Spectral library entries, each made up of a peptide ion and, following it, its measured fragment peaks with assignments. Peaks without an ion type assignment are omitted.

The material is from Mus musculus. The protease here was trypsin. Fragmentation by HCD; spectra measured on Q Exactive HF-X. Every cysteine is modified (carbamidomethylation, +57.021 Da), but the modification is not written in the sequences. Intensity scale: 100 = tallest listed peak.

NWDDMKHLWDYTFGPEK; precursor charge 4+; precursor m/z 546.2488
(110.072 4) [imm(H)]
(120.081 100) [imm(F)]
(127.087 10) [int GP-CO]
(129.103 17) [y(1)-H2O]
(130.065 30) [y(2)-NH3^2]
(130.087 6) [y(1)-NH3]
(136.076 55) [imm(Y)]
(147.114 14) [y(1)]
(155.082 7) [int GP]
(159.092 35) [imm(W)]
(187.108 10) [y(3)^2]
(199.108 5) [int PE-CO]
(215.620 8) [y(4)^2]
(227.103 11) [int PE]
(251.150 5) [int HL]
(258.144 7) [y(2)-H2O]
(273.134 41) [a(2)]
(276.156 6) [y(2)]
(284.124 9) [int GPE]
(289.153 10) [y(5)^2]
(300.169 3) [int LW]
(301.131 14) [b(2)]
(355.199 5) [y(3)-H2O]
(373.208 33) [y(3)]
(412.222 4) [y(4)-H2O]
(430.230 80) [y(4)]
(552.259 7) [int HLWD]
(559.290 4) [y(5)-H2O]
(577.298 70) [y(5)]
(662.773 8) [b(10)-NH3^2]
(671.288 18) [b(10)^2]
(678.349 20) [y(6)]
(752.821 5) [b(11)^2]
(753.324 7) [b(11)^2+i]
(794.335 7) [b(12)-H2O^2]
(841.410 5) [y(7)]
(956.449 4) [y(8)]
(1124.500 4) [y(9)-H2O]
Confidence: almost certain, 99%

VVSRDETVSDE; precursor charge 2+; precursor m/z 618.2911
(102.055 22) [imm(E)]
(148.061 100) [y(1)]
(171.149 43) [a(2)]
(199.144 21) [b(2)]
(245.077 18) [y(2)-H2O]
(263.088 85) [y(2)]
(350.119 40) [y(3)]
(686.350 21) [b(6)]
(769.384 26) [b(7)-H2O]
(787.393 63) [b(7)]
(858.466 36) [a(8)]
(886.467 93) [b(8)]
(945.502 12) [a(9)]
(955.480 13) [b(9)-H2O]
(973.495 41) [b(9)]
(1037.440 24) [y(9)]
(1088.517 22) [b(10)]
Confidence: almost certain, 99%

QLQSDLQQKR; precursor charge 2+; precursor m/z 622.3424
(101.071 20) [a(1)]
(175.120 32) [y(1)]
(214.156 26) [a(2)]
(224.139 9) [b(2)-H2O]
(242.150 13) [b(2)]
(353.182 17) [b(3)-NH3]
(493.254 16) [y(8)-NH3^2]
(559.330 14) [y(4)]
(613.337 82) [precursor-H2O^2]
(613.834 100) [precursor-NH3^2]
(672.410 17) [y(5)]
(787.429 9) [y(6)]
(874.482 27) [y(7)]
(1002.537 31) [y(8)]
Confidence: almost certain, 99%